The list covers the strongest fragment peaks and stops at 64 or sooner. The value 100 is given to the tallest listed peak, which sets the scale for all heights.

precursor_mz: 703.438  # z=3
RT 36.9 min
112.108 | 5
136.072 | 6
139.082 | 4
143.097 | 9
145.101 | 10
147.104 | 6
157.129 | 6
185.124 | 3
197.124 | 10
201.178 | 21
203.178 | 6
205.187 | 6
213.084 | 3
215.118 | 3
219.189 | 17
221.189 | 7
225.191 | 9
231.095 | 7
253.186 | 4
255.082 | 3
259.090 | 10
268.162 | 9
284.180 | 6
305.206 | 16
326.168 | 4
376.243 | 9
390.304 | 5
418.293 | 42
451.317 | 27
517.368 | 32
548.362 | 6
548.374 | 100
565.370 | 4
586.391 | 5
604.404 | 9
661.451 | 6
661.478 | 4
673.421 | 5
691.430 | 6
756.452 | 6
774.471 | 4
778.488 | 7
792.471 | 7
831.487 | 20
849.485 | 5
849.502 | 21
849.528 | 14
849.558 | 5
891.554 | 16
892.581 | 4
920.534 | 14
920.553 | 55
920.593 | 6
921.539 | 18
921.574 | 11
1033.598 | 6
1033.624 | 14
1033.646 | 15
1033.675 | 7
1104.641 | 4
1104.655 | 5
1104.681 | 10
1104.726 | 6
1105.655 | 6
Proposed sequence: (+304.21)-IVSSTGALALTEIPK(+304.21)
Chance of being right: 99%
Modified residues: an iTRAQ 8-plex tag on the N-terminus and an iTRAQ 8-plex tag on K15
Molecular formula: C81[13C]14H166N22[15N]2O28
Share of listed intensity explained: 47%
Order not fixed by the main ion series: T11-E12
Peak assignments:
  451.317 y1
  548.374 y2
  661.451 y3
  891.554 y5
  418.293 b1
  517.368 b2
  604.404 b3
  691.430 b4
  792.471 b5
  849.502 b6
  920.534 b7
  1033.624 b8
  1104.655 b9
  586.391 b3-H2O
  673.421 b4-H2O
  774.471 b5-H2O
  831.487 b6-H2O
  390.304 a1
  1105.655 b9 M+1

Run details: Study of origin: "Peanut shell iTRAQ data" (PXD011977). Species: Arachis hypogaea. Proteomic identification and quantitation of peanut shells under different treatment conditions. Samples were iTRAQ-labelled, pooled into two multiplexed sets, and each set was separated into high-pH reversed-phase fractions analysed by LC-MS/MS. Conditions of this sample: run type: fraction series; material: shell; extract: high-pH reversed-phase peptide fraction; itraq channels: mixed treatment conditions. Peptides were generated by digestion with trypsin. Measured on TripleTOF 5600.